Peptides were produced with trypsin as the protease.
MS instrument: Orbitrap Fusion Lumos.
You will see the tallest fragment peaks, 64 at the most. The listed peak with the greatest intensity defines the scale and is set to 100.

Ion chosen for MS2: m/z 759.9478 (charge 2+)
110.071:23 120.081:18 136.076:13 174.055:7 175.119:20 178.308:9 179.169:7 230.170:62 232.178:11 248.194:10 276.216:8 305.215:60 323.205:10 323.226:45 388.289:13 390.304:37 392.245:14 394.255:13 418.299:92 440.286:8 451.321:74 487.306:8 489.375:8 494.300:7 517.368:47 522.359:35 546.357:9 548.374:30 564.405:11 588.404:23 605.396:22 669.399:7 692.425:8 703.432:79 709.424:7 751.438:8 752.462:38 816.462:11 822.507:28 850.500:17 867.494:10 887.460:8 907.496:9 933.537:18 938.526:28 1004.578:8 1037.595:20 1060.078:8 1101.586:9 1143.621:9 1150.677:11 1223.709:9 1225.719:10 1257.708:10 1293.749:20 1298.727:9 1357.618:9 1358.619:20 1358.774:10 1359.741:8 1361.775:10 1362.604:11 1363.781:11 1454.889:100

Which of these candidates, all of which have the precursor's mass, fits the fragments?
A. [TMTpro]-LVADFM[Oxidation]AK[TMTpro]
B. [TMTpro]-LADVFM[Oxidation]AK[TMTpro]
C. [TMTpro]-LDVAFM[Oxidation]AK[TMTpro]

[TMTpro]-LVADFM[Oxidation]AK[TMTpro], candidate A. A count of matched b and y ions gives 10 for A, 8 for B and 8 for C.

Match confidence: almost certain
Fragment matches:
imm. F	120.081
tag ion	305.215
a1	390.304
b1	418.299
y1	451.321
a2	489.375
b2	517.368
y2	522.359
b3	588.404
y3-CH4SO	605.396
y3	669.399
b4	703.432
precursor-NH3++	751.438
y4-CH4SO	752.462
y4	816.462
a5	822.507
b5	850.500
y5-CH4SO	867.494
b6-CH4SO	933.537
y6-CH4SO	938.526
b7-CH4SO	1004.578
y7-CH4SO	1037.595
y7	1101.586